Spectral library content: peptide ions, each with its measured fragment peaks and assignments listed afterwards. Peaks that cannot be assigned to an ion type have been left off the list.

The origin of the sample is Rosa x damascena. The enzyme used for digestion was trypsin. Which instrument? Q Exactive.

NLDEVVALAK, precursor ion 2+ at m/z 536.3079
102.0556 17 imm(E)
129.1025 20 y1-18
147.1130 13 y1
200.1397 100 a2
201.1241 10 y2-17
218.1502 10 y2
228.1349 23 b2
402.2731 20 y4
501.3391 13 y5
600.4085 13 y6
729.4579 11 y7
844.4770 62 y8
Reliability: almost certain